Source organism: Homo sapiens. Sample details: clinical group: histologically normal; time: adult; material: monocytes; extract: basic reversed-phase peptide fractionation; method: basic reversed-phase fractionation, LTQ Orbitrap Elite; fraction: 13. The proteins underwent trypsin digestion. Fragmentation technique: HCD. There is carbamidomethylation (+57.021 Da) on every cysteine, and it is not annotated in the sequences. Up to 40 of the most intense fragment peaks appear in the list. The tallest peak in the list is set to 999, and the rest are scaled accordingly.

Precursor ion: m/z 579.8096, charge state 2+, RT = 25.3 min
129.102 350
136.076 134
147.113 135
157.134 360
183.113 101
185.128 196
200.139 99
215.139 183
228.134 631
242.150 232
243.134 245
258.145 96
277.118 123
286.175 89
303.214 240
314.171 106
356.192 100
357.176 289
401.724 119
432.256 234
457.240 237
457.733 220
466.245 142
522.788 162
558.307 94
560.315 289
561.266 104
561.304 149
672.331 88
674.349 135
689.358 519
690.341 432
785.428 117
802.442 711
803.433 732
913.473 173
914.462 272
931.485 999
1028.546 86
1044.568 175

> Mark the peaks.
147.113: y1 +K
303.214: y2 +R
432.256: y3 +E
560.315: y4 +Q
689.358: y5 +E
802.442: y6 +L
401.724: y6²⁺
931.485: y7 +E
466.245: y7²⁺
1044.568: y8 +L
522.788: y8²⁺
228.134: b2 +[Carbamyl]-AL
357.176: b3 +E
129.102: y1-H2O
672.331: y5-NH3
913.473: y7-H2O
914.462: y7-NH3
457.240: y7-H2O²⁺
457.733: y7-NH3²⁺
200.139: a2
215.139: internal-LE-CO
243.134: internal-LE

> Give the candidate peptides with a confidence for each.
[Carbamyl]-ALELEQERK
Confidence: very high

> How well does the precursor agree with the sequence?
Using the theoretical m/z of 579.8093, one obtains an error of +0.5 ppm.